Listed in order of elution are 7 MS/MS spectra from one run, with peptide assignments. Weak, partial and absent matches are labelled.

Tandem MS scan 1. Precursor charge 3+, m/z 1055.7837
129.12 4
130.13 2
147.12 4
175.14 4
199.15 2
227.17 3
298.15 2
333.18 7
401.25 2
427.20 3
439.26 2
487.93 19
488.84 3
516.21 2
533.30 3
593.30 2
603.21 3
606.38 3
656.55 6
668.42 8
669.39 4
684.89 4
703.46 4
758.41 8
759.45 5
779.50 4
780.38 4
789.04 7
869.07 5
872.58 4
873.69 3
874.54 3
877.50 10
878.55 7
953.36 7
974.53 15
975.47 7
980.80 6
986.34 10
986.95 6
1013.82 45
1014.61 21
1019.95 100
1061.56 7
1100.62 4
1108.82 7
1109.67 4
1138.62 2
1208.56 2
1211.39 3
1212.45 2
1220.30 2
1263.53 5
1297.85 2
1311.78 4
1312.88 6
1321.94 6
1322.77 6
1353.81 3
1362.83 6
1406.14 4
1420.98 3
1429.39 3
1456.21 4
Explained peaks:
y10^2+: 487.93
y10: 974.53
y9: 877.50
b21-H2O^2+: 986.34
y16^2+: 789.04
y9 isotope: 878.55
y10 isotope: 975.47
y3: 333.18
y19^2+: 953.36
y11: 1061.56
y13: 1263.53
y1: 175.14
y8: 780.38
y6: 606.38
y9^2+: 439.26
Putative peptide: PGSTAQYDAGAGSPEAEPTDSDSPPSSSADASR
Confidence: 0.90
PTMs: none
Theoretical neutral mass: 3164.3290 Da
Explained intensity: 25%
Bonds covered: 10 of 32
From protein: Cyclin-G-associated kinase (GAK, O14976)
Stretches of unproven order: P1-P14, E15-E17, P18-D20, S21-D22, S28-D30, A31-S32

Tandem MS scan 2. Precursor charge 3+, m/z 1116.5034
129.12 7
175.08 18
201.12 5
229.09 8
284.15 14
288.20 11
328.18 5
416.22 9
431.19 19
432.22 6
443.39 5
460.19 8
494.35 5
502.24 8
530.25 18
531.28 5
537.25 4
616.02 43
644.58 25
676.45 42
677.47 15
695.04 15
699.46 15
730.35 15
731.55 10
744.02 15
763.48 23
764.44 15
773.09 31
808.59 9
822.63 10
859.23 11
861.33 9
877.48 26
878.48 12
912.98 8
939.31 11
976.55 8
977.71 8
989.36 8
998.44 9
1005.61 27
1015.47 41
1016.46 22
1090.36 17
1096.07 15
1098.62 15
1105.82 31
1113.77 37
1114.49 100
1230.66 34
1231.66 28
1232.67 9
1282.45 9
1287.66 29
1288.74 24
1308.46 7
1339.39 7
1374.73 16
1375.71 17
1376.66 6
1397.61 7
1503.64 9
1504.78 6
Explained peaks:
b10: 1114.49
y11^2+: 616.02
y5: 676.45
b9: 1015.47
y11: 1230.66
b14^2+: 773.09
y12: 1287.66
y11 isotope: 1231.66
y8: 1005.61
y7: 877.48
y12^2+: 644.58
y12 isotope: 1288.74
y6: 763.48
b9 isotope: 1016.46
y1: 175.08
b27-H2O^2+: 1375.71
y13: 1374.73
b21-H2O^2+: 1098.62
y5 isotope: 677.47
b13^2+: 699.46
y7 isotope: 878.48
y2: 288.20
b15^2+: 822.63
y14: 1503.64
b9-NH3: 998.44
y3: 416.22
b2: 229.09
b13: 1397.61
y25^2+: 1339.39
y14 isotope: 1504.78
b3: 328.18
a2: 201.12
Putative peptide: NNVGERDDDVPADM[+15.9949]VAEESGPGAQNSPYQLR isolated at M+1
Confidence: 0.99
PTMs: oxidation on M14
Theoretical neutral mass: 3345.4804 Da
Explained intensity: 65%
Bonds covered: 19 of 30
From protein: F-box only protein 11 (FBXO11, Q86XK2)
Stretches of unproven order: G4-R6, P11-D13, A16-E17, P21-A23, P27-Y28

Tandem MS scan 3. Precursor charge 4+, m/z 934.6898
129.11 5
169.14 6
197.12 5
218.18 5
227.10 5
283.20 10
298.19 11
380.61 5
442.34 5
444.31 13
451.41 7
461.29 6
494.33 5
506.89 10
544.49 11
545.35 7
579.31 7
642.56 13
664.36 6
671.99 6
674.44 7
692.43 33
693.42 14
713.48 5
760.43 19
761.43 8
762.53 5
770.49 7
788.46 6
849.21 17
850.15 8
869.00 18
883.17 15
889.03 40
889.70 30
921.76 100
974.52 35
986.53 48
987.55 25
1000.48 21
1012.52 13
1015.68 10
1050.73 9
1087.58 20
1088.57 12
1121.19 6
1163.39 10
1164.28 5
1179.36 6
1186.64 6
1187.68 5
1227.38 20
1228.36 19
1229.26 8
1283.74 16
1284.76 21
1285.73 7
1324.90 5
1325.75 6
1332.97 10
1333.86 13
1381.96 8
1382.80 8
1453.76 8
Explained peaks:
y26^3+: 921.76
y25^3+ or y26-H3PO4^3+: 889.03
b9: 974.52
b6: 692.43
y24^2+: 1284.76
y16^2+: 849.21
b6 isotope: 693.42
y4: 444.31
y10: 1012.52
y25^2+ or y26-H3PO4^2+: 1332.97
y29^3+ or b29-H2O^3+: 1015.68
y10^2+: 506.89
y26^2+: 1381.96
b5: 579.31
y7-NH3: 770.49
a6: 664.36
y13^2+: 671.99
y23-H3PO4^2+: 1179.36
y2: 218.18
y1-H2O: 129.11
Putative peptide: TGKEYIPGQPPLSQSSDSS[+79.9663]PTRNSEPAGLETPEAK
Confidence: 0.45
Close rivals: TGKEYIPGQPPLSQSSDSSPTRNS[+79.9663]EPAGLETPEAK - 0.25

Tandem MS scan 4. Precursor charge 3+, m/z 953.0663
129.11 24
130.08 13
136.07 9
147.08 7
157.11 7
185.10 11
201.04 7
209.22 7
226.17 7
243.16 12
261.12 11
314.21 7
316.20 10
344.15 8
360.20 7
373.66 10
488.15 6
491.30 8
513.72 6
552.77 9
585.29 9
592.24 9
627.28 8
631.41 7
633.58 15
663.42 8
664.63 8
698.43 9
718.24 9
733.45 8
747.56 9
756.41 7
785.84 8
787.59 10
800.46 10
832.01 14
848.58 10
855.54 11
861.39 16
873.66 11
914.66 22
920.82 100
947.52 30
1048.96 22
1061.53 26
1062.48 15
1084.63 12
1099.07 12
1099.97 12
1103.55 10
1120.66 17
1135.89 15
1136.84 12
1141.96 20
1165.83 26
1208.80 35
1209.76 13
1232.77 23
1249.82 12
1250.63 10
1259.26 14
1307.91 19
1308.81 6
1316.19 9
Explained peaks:
parent-H3PO4^3+: 920.82
y20-H3PO4^2+: 1208.80
y1-H2O: 129.11
y17-H3PO4^2+: 1048.96
y21^2+: 1307.91
y7: 861.39
y21-H3PO4^2+: 1259.26
b2: 243.16
y18-H3PO4^2+: 1084.63
y2: 261.12
y9: 1103.55
a3 or y5^2+: 316.20
y6^2+: 373.66
Imm-Y: 136.07
y22-H3PO4^2+: 1316.19
b5: 592.24
b13-H3PO4^2+: 747.56
b6: 663.42
b3: 344.15
b4: 491.30
y5: 631.41
b2-NH3: 226.17
y1: 147.08
y3: 360.20
Putative peptide: KNTFTAWSDEES[+79.9663]DYEIDDRDVNK
Confidence: 0.55
Close rivals: KNTFTAWS[+79.9663]DEESDYEIDDRDVNK - 0.35
From protein: La-related protein 1 (LARP1, Q6PKG0)

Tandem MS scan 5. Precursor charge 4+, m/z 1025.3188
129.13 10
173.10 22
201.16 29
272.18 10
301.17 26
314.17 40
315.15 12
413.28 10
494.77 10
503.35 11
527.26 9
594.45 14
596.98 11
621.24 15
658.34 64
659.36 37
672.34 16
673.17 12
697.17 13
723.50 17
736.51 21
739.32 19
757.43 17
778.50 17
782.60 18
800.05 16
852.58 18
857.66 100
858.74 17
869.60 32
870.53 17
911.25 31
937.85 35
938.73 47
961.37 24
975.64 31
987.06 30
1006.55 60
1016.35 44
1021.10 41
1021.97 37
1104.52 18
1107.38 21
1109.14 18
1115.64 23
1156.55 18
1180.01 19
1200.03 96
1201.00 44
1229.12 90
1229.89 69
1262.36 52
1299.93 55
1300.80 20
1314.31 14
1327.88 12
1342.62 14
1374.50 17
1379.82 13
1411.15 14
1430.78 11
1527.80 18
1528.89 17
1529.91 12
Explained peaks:
y35^3+: 1200.03
y36^3+: 1229.12
b3: 314.17
y9: 869.60
b2: 201.16
a2: 173.10
y22^3+: 739.32
b15: 1527.80
b9: 852.58
y9 isotope: 870.53
b15 isotope: 1528.89
y14 or y26^2+: 1342.62
y1-H2O: 129.13
b4: 413.28
y5: 527.26
Putative peptide: SILVSPTGPSRVAFDPEQKPLHGVLKTPTSSPASSPLVAK isolated at M+2
Confidence: 0.90
PTMs: none
Theoretical neutral mass: 4095.2368 Da
Explained intensity: 25%
Bonds covered: 9 of 39
From protein: Ribosomal RNA processing protein 1 homolog B (RRP1B, Q14684)
Stretches of unproven order: S1-I2, P6-P9, S10-D15, P16-Q18, K19-S31, P32-S35, P36-K40

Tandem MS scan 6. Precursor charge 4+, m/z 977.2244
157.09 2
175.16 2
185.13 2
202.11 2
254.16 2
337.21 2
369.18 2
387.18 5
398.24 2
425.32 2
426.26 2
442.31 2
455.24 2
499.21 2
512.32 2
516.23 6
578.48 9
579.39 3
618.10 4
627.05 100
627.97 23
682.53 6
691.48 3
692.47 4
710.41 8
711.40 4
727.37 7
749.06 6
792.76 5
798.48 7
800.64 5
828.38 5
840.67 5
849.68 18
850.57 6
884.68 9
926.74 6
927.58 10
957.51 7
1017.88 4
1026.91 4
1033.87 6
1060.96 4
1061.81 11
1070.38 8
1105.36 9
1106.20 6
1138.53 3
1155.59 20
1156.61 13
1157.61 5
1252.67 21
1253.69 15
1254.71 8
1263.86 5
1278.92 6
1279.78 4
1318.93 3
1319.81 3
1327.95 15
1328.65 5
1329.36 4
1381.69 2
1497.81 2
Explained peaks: nothing assigned
Putative peptide: not identified

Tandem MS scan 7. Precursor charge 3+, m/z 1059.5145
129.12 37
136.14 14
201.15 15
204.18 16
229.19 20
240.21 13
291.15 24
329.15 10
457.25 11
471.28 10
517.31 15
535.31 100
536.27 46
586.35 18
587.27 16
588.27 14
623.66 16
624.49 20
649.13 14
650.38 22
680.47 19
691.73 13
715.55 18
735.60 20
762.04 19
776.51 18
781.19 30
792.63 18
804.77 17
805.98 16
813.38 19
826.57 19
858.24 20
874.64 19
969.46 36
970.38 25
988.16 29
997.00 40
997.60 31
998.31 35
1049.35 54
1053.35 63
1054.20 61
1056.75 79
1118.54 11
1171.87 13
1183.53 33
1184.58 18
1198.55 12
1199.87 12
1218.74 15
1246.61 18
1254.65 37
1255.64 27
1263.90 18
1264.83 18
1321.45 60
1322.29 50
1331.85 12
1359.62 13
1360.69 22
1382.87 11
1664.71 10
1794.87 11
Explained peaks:
y5: 535.31
b23^2+: 1321.45
y5 isotope: 536.27
b17^2+: 997.00
y1-H2O: 129.12
y12: 1254.65
y9: 969.46
y11: 1183.53
b17-H2O^2+: 988.16
y12 isotope: 1255.64
y9 isotope: 970.38
y3: 291.15
y6: 650.38
y23^3+: 858.24
b2: 229.19
b12^2+: 762.04
b11^2+: 680.47
b5-H2O: 586.35
b10: 1246.61
y11 isotope: 1184.58
b22^2+: 1263.90
b21^3+: 804.77
y2: 204.18
a2: 201.15
y5-H2O: 517.31
Imm-Y: 136.14
y21^2+: 1171.87
b11: 1359.62
b4: 457.25
b9: 1118.54
b14: 1664.71
Putative peptide: DLIDFDDRQQIYAAEKAITGFDDPFSGK isolated at M+1
Confidence: 0.99
PTMs: none
Theoretical neutral mass: 3174.5146 Da
Explained intensity: 50%
Bonds covered: 17 of 27
From protein: Desmoplakin (DSP, P15924)
Stretches of unproven order: D1-L2, I3-D4, R8-Q9, E15-K16, I18-T19, G20-F21, P24-F25, G27-K28

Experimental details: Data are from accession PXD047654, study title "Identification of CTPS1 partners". The origin of the sample is Homo sapiens. The study asks which proteins associate with the CTP synthetase CTPS1. GFP-tagged CTPS1 or GFP alone was stably expressed in CTPS1-knockout HEK293T cells and pulled down with anti-GFP beads for interactor identification by LC-MS/MS, with four independent samples per bait. Sample conditions: strain: HEK293T; material: cells; extract: GFP-Trap immunoprecipitate, on-bead tryptic digest. The digest was prepared with trypsin. These are HCD spectra acquired on Orbitrap Fusion. Fragment masses are of low resolution, good to about 0.5 m/z.